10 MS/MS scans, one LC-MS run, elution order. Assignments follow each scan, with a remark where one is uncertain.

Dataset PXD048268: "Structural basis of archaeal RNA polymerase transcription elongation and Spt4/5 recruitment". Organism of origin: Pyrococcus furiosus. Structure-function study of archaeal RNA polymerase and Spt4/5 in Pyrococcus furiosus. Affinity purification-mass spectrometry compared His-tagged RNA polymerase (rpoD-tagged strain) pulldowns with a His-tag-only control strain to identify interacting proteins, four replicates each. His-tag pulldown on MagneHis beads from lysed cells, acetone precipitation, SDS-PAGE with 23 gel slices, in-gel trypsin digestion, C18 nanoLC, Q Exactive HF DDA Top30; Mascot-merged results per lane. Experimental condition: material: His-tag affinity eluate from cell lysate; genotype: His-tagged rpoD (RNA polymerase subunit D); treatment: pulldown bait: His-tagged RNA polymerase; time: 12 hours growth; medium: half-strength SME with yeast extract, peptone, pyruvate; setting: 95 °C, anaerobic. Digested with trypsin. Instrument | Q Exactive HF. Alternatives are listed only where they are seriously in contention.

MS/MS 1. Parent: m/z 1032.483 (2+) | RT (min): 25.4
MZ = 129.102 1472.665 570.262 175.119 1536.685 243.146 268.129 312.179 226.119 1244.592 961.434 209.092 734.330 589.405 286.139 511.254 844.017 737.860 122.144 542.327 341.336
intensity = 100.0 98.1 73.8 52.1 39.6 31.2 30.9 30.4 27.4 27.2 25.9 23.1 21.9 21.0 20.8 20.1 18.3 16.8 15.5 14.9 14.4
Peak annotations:
ion	m/z
y_1 +R	175.119
y_2 +H	312.179
y_4 +EE	570.262
y_7 +YLD	961.434
y_12	1536.685
b_2 +KN	243.146
y_10-CH4SO	1244.592
b_2-NH3	226.119
b_5-NH3	511.254
internal-PST-H2O	268.129
internal-PST	286.139
Ranking:
- KNPSTPMM(ox)TVYLDEEHR | leaning
- KNPSTPM(ox)MTVYLDEEHR | doubtful
The site of the modification is ambiguous.

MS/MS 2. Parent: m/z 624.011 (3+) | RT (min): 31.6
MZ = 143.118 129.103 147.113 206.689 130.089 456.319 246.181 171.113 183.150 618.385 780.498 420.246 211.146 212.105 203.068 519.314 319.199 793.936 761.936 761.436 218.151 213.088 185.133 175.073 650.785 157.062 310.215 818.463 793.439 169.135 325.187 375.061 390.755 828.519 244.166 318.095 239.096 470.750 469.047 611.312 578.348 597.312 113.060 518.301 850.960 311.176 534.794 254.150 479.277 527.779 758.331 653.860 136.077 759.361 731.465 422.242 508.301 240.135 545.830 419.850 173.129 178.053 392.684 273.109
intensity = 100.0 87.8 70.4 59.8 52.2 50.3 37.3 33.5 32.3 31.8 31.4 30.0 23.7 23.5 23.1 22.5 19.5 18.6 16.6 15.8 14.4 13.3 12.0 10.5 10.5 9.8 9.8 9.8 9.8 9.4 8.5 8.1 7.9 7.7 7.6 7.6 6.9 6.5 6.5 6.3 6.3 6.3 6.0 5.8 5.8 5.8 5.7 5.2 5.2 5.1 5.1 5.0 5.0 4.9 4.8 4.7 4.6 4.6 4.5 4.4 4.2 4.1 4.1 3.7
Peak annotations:
ion	m/z
y_1 +K	147.113
y_2 +A	218.151
y_3 +T	319.199
y_4 +T	420.246
y_5 +V	519.314
y_6 +V	618.385
y_7 +L	731.465
y_8 +P	828.519
y_14^2+	793.439
b_2 +GL	171.113
y_1-H2O	129.103
y_1-NH3	130.089
y_9-H2O^2+	479.277
y_14-CH4SO^2+	761.436
a_2	143.118
internal-PLV	310.215
internal-LNP	325.187
internal-PIRED	611.312
y_14-CH4SO^2+ isotope	761.936
y_14^2+ isotope	793.936
Ranking:
- GLNPIREDM(ox)PLVVTTAK | confident
Bond coverage: 10 of 16

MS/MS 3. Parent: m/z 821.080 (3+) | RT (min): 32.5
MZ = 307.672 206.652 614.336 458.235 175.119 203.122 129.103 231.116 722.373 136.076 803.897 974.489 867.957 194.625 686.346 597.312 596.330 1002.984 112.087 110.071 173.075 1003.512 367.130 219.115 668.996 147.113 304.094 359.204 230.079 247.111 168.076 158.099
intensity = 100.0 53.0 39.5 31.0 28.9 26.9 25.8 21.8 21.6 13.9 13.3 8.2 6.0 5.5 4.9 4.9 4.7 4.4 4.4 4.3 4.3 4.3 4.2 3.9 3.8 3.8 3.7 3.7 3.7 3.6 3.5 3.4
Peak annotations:
ion	m/z
y_1 +R	175.119
y_3^2+ +GR	194.625
y_5 +PE	614.336
y_5^2+	307.672
y_13^2+	722.373
y_14^2+ +Y	803.897
y_15^2+ +K	867.957
b_2 +MV	231.116
y_5-H2O	596.330
y_5-NH3	597.312
a_2	203.122
R-NH3 immonium	112.087
Y immonium	136.076
Ranking:
- MVLNGPDKYPGANYVIDPEGRR | fairly confident
Bond coverage: 7 of 21

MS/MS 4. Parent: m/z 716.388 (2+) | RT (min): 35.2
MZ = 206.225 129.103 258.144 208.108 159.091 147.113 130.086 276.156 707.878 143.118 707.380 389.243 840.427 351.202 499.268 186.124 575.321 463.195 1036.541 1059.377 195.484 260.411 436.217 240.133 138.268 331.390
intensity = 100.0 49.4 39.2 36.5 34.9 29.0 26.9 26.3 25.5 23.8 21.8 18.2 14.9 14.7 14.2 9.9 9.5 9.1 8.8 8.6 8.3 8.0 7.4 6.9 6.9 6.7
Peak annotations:
ion	m/z
y_1 +K	147.113
y_2 +E	276.156
y_3 +I	389.243
y_4 +W	575.321
y_8	1036.541
y_1-H2O	129.103
y_1-NH3	130.086
y_2-H2O	258.144
b_2-H2O	208.108
b_5-NH3	436.217
b_8-NH3	840.427
precursor-H2O^2+	707.380
precursor-NH3^2+	707.878
internal-GK	186.124
internal-FEW	463.195
W immonium	159.091
Ranking:
- QPGLGKFEWIEK | fairly confident
Bond coverage: 5 of 11

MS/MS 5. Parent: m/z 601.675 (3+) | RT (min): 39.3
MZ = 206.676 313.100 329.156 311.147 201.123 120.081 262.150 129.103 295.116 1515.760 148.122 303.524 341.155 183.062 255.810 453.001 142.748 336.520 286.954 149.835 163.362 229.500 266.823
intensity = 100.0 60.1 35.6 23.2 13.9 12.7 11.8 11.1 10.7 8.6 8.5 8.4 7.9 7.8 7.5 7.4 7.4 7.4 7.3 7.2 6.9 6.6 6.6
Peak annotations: none
Ranking: none found

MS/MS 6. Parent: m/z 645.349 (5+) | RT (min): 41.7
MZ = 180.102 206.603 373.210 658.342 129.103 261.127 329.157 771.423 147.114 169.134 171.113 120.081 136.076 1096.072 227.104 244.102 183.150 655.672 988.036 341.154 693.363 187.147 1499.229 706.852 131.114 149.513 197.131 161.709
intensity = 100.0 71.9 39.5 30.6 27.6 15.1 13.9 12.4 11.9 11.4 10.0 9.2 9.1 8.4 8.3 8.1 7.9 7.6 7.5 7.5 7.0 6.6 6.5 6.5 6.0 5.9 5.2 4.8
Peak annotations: none
Ranking: unidentified

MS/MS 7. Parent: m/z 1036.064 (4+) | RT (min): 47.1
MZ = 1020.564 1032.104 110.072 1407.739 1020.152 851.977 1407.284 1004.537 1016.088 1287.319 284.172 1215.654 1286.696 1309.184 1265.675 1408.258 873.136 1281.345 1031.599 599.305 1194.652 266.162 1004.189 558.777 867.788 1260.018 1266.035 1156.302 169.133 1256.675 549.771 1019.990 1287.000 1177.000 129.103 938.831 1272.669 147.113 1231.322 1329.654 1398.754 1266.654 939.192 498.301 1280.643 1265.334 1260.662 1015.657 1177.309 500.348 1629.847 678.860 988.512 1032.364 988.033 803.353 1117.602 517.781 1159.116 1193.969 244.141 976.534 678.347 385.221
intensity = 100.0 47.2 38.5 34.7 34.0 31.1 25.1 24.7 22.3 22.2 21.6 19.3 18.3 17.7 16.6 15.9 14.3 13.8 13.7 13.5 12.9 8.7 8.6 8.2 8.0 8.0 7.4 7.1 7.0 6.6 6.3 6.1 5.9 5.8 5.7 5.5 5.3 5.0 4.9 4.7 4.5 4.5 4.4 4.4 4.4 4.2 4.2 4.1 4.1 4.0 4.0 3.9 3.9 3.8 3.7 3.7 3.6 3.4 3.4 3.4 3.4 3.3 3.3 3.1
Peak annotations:
ion	m/z
y_1 +K	147.113
y_2 +H	284.172
y_3 +T	385.221
y_4 +L	498.301
y_10^2+	599.305
y_12^2+ +TG	678.347
y_23^2+	1260.662
y_24^2+ +P	1309.184
y_24^3+	873.136
y_26^2+ +PV	1407.284
b_2 +SR	244.141
b_6	803.353
b_9^2+ +VLT	558.777
b_35^3+	1286.696
y_1-H2O	129.103
y_2-H2O	266.162
y_26-NH3^2+	1398.754
b_9-H2O^2+	549.771
b_12-H2O	1407.739
H immonium	110.072
Ranking:
- SRPEWM(ox)VLTVLPVPPVTARPSITLETGIRAEDDLTHK | fairly confident
Bond coverage: 12 of 36

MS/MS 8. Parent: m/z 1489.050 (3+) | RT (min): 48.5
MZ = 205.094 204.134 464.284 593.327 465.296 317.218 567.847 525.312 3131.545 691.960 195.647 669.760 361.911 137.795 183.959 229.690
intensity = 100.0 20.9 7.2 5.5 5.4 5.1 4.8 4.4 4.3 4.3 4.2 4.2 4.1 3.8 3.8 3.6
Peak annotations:
ion	m/z
y_2 +GK	204.134
y_3 +I	317.218
y_4 +F	464.284
y_5 +E	593.327
Ranking:
- DKDIVEAVGNDPEVQQIMFDNLEDASDITTQQEALEFIGK | tentative

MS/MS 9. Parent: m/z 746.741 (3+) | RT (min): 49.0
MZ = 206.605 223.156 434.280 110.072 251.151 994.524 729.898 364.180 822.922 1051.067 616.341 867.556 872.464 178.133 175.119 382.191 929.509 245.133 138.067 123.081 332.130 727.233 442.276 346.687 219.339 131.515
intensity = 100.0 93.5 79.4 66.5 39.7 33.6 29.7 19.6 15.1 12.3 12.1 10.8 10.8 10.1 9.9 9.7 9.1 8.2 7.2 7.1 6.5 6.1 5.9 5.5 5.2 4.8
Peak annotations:
ion	m/z
y_1 +R	175.119
y_4 +PIG	442.276
y_8	867.556
y_8^2+	434.280
y_13^2+	729.898
y_15^2+ +AD	822.922
y_16^2+ +V	872.464
y_18^2+ +ML	994.524
y_19^2+ +I	1051.067
b_2 +HI	251.151
b_3 +M	382.191
b_3-H2O	364.180
a_2	223.156
internal-IM	245.133
H immonium	110.072
Ranking:
- HIMLVADMMTLDGIVRPIGR | fairly confident
Bond coverage: 9 of 19

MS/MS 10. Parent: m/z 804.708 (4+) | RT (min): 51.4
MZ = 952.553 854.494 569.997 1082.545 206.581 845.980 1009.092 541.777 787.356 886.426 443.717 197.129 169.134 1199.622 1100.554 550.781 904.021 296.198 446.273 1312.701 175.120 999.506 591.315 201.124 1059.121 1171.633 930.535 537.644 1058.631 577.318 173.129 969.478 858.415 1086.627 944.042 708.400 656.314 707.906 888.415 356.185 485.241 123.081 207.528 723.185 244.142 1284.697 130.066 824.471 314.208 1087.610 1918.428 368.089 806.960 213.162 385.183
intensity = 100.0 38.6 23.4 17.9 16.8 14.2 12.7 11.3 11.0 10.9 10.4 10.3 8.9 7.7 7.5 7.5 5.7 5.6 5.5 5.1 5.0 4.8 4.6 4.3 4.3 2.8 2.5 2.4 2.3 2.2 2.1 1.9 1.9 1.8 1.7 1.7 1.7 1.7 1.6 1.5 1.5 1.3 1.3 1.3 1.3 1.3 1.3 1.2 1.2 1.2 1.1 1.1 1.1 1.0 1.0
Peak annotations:
ion	m/z
y_1 +R	175.120
y_4 +TGI	446.273
y_10	1086.627
y_13^2+ +TAR	707.906
y_15^3+ +PV	537.644
y_16^2+ +P	854.494
y_16^3+	569.997
y_17^2+ +V	904.021
y_18^2+ +P	952.553
y_19^2+ +L	1009.092
y_20^2+ +V	1058.631
b_2 +SR	244.142
b_5 +PEW	656.314
b_6 +M	787.356
b_7 +V	886.426
b_7^2+	443.717
b_8 +L	999.506
b_9 +T	1100.554
b_9^2+	550.781
b_10 +V	1199.622
b_11 +L	1312.701
y_16-NH3^2+	845.980
y_18-NH3^2+	944.042
b_6-H2O^2+	385.183
b_9-H2O	1082.545
b_9-H2O^2+	541.777
b_10-H2O^2+	591.315
a_10	1171.633
internal-PV-CO	169.134
internal-TV-CO	173.129
internal-PV	197.129
internal-TV	201.124
internal-VL	213.162
internal-VLT-H2O	296.198
internal-VLT	314.208
Ranking:
- SRPEWMVLTVLPVPPVTARPSITLETGIR | confident
Bond coverage: 15 of 28